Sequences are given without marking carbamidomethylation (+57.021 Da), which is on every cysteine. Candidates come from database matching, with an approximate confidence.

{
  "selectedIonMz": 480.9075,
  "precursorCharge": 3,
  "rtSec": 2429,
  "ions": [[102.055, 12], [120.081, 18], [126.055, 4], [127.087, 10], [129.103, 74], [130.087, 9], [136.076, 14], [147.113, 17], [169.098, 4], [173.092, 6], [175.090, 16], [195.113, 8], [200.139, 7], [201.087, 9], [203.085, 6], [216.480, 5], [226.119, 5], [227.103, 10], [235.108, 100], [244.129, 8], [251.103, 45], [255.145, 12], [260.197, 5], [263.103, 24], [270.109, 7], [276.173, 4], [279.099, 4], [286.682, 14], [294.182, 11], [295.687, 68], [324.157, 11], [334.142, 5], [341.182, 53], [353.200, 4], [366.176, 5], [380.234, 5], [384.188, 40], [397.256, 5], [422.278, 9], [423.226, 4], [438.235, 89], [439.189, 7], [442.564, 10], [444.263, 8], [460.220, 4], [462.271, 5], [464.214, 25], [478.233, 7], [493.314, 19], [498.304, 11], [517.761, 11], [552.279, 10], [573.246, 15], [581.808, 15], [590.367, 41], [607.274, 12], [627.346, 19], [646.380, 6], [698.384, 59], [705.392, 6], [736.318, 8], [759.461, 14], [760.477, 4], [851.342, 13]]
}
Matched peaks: 129.103 y1-18, 295.687 y5^2, 251.103 a2, 590.367 y5, 493.314 y4, 120.081 imm. F, 147.113 y1, 581.808 y10^2, 136.076 imm. Y, 851.342 b7, 102.055 imm. E, 607.274 b5, 294.182 y2, 517.761 y9^2, 442.564 y11^3, 130.087 y1-17, 422.278 y3, 444.263 int(PAKF), 736.318 b6, 478.233 b4, 705.392 y6, 279.099 b2, 353.200 y6^2, 276.173 y2-18, 460.220 b4-18
Sequence: DYKAEEDPAKFK (prob. 0.99)
Modified residues: none
Molecular formula: C65H97N15O22
Calculated mass: 1439.6933 Da
Share of listed intensity explained: 40%
Cleavages seen: 11 of 11
Protein match: Phosphatidylinositol transfer protein alpha isoform (Pitpna, P53810)
Position in protein: 154-165
Neutral mass: 1439.701 Da
Order not fixed by the main ion series: none
Probably mixed in: DFAETHIK [z=2] - 260.197 y2, 263.103 b2, 334.142 b3, 397.256 y3, 498.304 y4, 627.346 y5, 698.384 y6

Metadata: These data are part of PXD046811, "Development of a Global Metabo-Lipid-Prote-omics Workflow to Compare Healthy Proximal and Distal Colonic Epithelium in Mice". Sample species: Mus musculus. Sample details: genotype: wild type; health: healthy. Proteins were proteolysed with trypsin. Run on Q Exactive HF-X, fragmented with HCD.